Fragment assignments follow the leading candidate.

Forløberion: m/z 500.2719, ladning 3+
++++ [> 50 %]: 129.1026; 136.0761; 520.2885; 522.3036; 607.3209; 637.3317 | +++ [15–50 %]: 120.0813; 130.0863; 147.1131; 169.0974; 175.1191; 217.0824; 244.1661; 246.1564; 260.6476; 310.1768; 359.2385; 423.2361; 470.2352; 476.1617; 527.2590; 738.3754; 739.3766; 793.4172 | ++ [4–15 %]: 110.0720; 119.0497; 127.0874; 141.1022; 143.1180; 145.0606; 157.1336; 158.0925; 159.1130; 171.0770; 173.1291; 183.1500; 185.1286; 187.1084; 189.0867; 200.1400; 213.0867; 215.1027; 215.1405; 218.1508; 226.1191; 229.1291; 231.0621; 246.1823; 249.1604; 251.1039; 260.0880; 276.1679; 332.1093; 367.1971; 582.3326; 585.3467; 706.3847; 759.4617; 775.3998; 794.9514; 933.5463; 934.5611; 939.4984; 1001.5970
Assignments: 175.1191 = y(1) +R, 276.1679 = y(2) +T, 423.2361 = y(3) +F, 520.2885 = y(4) +P, 260.6476 = y(4)++, 607.3209 = y(5) +S, 706.3847 = b(6), 793.4172 = b(7) +S, 158.0925 = y(1)-NH3, 775.3998 = b(7)-H2O, 120.0813 = imm(F), 136.0761 = imm(Y)
Putative peptide: LKTEYASVSPFTR, 90%
Mods: none
Chemical formula: C68H107N17O21
Theoretical neutral mass: 1497.7827 Da
Mass error: +7.4 ppm
Backbone bonds with an ion: 7 of 12
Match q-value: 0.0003
Protein match: Retinol dehydrogenase (BJF96_g1969, A0A2J8E4P6)
Measured neutral mass: 1497.794 Da
Stretches of unproven order: L1-A6

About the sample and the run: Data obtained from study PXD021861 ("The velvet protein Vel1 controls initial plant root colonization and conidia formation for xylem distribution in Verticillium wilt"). Sample origin: Verticillium dahliae JR2. Conditions of this sample: strain: JR2; material: mycelium; medium: potato dextrose medium; time: 72 h growth; extract: GFP-Trap affinity pull-down. The peptides come from proteins digested with trypsin. Tandem mass spectra were obtained on Q Exactive HF. Processing: isotope clusters collapsed and converted to charge 1; other peaks left as measured.